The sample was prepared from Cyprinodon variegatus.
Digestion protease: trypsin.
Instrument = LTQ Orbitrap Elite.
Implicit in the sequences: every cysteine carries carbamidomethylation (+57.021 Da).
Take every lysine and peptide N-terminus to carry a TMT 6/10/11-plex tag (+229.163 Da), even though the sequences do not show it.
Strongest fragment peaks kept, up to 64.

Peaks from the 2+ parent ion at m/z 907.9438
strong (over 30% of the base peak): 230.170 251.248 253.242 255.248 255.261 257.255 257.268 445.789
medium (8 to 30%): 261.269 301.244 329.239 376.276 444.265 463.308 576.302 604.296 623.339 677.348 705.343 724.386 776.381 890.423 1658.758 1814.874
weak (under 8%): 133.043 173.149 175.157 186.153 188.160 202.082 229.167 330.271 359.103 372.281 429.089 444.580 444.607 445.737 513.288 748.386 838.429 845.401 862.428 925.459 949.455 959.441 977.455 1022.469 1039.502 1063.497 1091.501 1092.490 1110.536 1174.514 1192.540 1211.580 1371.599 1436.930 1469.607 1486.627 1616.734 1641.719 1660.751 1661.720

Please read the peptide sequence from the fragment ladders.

Given a precursor m/z of 907.9438 and a charge of 2+, the neutral mass equals 1813.873 Da.

The y ladder begins at 19.018 (water plus a proton) and is read from the C-terminus:
y1 376.276: +357.258 = K(+229.16)
y2 463.308: +87.032 = S
y3 623.339: +160.031 = C(+57.02)
y4 724.386: +101.047 = T
y5 838.429: +114.043 = N
y6 925.459: +87.030 = S
y7 1039.502: +114.043 = N
y8 1110.536: +71.034 = A
y9 1211.580: +101.044 = T
Delta (MH+ - last y): 603.30 = a stretch that the mass alone does not identify

Series: b; read from: N-terminus; start: a proton (1.007):
b1 329.239: +328.232 = V with the terminal +229.16
b2 444.265: +115.026 = D
b3 604.296: +160.031 = C(+57.02)
b4 705.343: +101.047 = T
b5 776.381: +71.038 = A
b6 890.423: +114.042 = N
b7 977.455: +87.032 = S
b8 1091.501: +114.046 = N
b9 1192.540: +101.039 = T
From: last b ion; to: whole peptide (MH+ - H2O); difference: 604.33 = a stretch that the mass alone does not identify

The peptide comes out as VDCTANSNTCSK, calculated mass 1813.870 Da.

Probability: 99%
Fragment ions: y1+ (376.276), y2+ (463.308), y3+ (623.339), y4+ (724.386), y5+ (838.429), y6+ (925.459), y7+ (1039.502), y8+ (1110.536), y9+ (1211.580), b1+ (329.239), b2+ (444.265), b3+ (604.296), b4+ (705.343), b5+ (776.381), b6+ (890.423), b7+ (977.455), b8+ (1091.501), b9+ (1192.540), y7-NH3+ (1022.469), y11-NH3+ (1469.607), b7-H2O+ (959.441), a1+ (301.244), a3+ (576.302), a4+ (677.348), a5+ (748.386), a6+ (862.428), a7+ (949.455), a8+ (1063.497), precursor+ (1814.874), imm. C(cam) (133.043), tag ion (230.170)